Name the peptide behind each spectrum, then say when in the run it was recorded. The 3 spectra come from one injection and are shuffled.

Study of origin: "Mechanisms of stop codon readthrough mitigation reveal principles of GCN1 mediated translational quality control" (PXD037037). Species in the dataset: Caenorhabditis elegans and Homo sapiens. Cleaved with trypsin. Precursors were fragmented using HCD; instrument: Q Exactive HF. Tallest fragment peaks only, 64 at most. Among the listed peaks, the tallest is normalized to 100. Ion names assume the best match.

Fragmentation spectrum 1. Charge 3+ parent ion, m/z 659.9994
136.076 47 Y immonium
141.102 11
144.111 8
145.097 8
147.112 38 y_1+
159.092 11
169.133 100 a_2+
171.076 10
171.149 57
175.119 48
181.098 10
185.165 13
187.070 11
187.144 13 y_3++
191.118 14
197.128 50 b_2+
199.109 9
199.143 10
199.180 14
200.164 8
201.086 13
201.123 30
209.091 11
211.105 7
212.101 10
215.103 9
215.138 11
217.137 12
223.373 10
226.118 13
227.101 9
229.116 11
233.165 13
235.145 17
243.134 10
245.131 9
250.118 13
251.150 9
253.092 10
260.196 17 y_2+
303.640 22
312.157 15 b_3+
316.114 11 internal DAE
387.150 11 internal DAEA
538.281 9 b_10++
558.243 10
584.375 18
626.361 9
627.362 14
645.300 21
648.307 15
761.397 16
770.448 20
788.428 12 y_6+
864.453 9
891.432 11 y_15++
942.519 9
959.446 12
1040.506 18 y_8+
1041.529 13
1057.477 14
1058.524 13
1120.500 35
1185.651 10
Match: PVDAEALELHDYHDIIK
Confidence in the match: 99%
RT (min): 73.8

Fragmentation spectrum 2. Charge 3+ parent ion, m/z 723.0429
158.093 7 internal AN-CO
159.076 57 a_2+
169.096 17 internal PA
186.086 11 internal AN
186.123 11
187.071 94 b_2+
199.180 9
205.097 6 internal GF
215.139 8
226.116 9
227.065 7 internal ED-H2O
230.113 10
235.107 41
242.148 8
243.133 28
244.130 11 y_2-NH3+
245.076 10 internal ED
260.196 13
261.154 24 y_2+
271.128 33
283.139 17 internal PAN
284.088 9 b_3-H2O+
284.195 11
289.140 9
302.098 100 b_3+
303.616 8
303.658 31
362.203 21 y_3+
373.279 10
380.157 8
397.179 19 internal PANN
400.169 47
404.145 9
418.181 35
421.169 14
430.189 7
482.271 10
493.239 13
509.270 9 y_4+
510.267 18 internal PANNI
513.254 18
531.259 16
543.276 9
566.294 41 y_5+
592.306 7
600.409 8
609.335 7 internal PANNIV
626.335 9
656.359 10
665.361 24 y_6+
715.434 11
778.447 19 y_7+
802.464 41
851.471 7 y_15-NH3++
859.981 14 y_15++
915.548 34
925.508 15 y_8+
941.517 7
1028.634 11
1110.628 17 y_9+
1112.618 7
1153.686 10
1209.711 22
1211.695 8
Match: GEDFPANNIVK(cam)FLVGFTNK
Confidence in the match: 90%
RT (min): 130.4

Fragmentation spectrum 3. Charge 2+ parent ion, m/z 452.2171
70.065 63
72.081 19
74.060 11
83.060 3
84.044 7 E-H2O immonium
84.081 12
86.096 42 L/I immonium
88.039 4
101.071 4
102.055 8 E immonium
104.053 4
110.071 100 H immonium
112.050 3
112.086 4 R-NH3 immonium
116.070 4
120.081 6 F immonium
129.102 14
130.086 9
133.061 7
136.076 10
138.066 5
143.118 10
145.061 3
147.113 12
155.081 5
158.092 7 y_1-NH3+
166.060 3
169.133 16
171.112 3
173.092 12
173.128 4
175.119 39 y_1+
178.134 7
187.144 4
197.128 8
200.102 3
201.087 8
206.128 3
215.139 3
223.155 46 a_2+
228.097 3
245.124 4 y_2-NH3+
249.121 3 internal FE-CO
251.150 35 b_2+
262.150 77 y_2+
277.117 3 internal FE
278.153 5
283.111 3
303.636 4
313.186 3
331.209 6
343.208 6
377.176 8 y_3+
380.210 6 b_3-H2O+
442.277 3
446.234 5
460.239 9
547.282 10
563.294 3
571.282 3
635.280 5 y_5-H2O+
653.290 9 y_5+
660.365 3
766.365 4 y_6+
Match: HLFEN(deam)SR
Confidence in the match: 98%
RT (min): 19.7